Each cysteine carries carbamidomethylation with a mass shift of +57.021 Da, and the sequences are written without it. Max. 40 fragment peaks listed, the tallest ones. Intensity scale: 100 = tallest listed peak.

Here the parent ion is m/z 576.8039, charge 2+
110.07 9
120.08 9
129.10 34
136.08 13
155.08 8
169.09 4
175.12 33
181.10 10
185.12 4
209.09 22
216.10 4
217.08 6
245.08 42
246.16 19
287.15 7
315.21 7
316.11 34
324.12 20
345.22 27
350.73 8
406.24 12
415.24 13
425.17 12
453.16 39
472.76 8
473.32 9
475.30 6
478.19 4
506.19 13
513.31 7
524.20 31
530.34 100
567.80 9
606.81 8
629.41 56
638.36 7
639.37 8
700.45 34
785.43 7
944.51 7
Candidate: [-17.0265]-QPDEAVGKVAR
Estimated confidence: 0.99
Formula: C49H81N15O17 | Calculated monoisotopic mass: 1151.5935 Da | Intensity explained: 81% | Backbone bonds with an ion: 9 of 10 | Protein: A-kinase anchor protein 4 (AKAP4, Q5JQC9) | Residues: 833-843 | Neutral mass: 1151.593 Da | Order not fixed by the main ion series: Q1-P2
Interpreted peaks: 530.34 (y5); 629.41 (y6); 245.08 (internal DE); 453.16 (b4); 700.45 (y7); 316.11 (internal DEA); 175.12 (y1); 524.20 (b5); 345.22 (y3); 209.09 (b2); 324.12 (b3); 246.16 (y2); 506.19 (b5-H2O); 415.24 (y8²⁺); 425.17 (a4); 406.24 (y8-H2O²⁺); 181.10 (a2); 473.32 (y4); 567.80 (precursor-H2O²⁺); 472.76 (y9²⁺); 350.73 (y7²⁺); 944.51 (y9); 513.31 (y5-NH3); 315.21 (y6²⁺); 217.08 (internal DE-CO)

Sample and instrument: The sample derives from Homo sapiens. Recorded for this sample: material: ejaculated spermatozoa. The proteins were cleaved with trypsin. Fragmentation | HCD.